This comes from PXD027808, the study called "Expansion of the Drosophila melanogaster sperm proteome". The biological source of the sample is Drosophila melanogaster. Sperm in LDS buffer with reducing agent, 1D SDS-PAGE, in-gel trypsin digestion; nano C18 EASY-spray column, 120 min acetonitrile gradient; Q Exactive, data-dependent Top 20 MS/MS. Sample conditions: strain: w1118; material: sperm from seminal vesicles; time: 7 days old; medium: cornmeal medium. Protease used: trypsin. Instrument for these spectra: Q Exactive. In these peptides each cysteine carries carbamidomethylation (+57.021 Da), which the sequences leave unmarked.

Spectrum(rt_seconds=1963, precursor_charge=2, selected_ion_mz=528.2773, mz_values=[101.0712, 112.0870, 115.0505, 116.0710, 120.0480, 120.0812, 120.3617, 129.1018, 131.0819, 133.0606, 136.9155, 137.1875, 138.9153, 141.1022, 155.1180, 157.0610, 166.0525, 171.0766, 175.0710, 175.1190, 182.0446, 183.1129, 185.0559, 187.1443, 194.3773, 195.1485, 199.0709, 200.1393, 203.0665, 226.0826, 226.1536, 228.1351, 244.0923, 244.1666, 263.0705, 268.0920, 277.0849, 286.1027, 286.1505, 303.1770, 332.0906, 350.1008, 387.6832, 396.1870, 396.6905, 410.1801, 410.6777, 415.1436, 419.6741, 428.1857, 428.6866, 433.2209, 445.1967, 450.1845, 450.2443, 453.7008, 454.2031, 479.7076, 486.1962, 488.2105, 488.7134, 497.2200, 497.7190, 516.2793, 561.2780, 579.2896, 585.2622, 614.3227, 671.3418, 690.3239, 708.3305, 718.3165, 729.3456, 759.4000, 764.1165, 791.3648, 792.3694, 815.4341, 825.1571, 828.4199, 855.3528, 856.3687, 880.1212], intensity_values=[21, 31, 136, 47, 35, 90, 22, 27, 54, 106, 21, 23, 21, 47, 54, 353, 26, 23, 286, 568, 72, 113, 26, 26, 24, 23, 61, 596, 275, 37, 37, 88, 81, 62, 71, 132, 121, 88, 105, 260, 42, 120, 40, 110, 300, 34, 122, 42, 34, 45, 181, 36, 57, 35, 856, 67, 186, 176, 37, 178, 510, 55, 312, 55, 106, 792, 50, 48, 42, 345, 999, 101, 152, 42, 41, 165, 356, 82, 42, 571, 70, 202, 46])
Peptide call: NIVDNQQPK (0.90)
Precursor mass error: -0.6 ppm
Cleavages seen: 4 of 8
Measured neutral mass: 1054.540 Da
Peak assignments:
| m/z | ion |
|---|---|
| 101.07 | Imm-Q |
| 129.10 | y1-H2O |
| 200.14 | a2 |
| 226.15 | y2-H2O |
| 228.14 | b2 |
| 244.17 | y2 |
| 614.32 | y5 |
| 729.35 | y6 |
| 828.42 | y7 |
Further peaks fit a co-eluting peptide: SDM(ox)EEFQR/2 at m/z 529.22, with y1 175.12, b2 203.07, y2 303.18, b3 350.10, y3 450.24, y4 579.29, y5 708.33